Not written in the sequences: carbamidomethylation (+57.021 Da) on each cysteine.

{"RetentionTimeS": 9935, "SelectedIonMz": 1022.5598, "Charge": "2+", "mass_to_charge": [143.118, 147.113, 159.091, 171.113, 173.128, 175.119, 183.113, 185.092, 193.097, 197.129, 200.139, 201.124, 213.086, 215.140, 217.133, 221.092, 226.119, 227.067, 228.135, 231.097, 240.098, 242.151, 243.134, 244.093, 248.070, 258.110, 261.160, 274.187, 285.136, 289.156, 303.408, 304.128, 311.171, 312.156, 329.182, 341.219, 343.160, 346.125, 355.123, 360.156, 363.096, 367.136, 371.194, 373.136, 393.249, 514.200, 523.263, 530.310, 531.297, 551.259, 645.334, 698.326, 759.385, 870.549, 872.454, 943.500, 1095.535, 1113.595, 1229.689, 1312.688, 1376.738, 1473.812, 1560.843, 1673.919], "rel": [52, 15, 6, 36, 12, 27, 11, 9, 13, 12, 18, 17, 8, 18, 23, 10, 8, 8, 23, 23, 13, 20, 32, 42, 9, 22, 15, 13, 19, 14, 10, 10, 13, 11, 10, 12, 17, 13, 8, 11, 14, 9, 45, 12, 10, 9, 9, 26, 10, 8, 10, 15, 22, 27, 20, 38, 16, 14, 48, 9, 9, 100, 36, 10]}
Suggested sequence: IEQLSPFPFDLLLQEVR
Estimated probability: 99%
Other possibilities: n/a
Chemical formula: C96H150N22O27; Theoretical neutral mass: 2043.1041 Da; Mass error: +0.5 ppm; Explained intensity: 35%; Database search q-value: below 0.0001; From protein: 2-oxoglutarate dehydrogenase complex component E1 (OGDH, A0ABI7XWC9); Stretches of unproven order: I1-E2, P8-D10, Q14-E15
Interpreted peaks:
y1 175.119
a2 215.140
b2 243.134
y2 274.187
internal QLS-H2O 311.171
internal QLS 329.182
internal PFD 360.156
b3 371.194
y4 531.297
y7 870.549
y10 1229.689
y11 1376.738
y12 1473.812
y13 1560.843
y14 1673.919

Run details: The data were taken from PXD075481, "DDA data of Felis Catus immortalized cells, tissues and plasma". The specimen is from Felis catus. Conditions of this sample: material: brain tissue; health: healthy. Proteins were proteolysed with trypsin. Acquisition details: instrument Q Exactive HF, fragmentation HCD.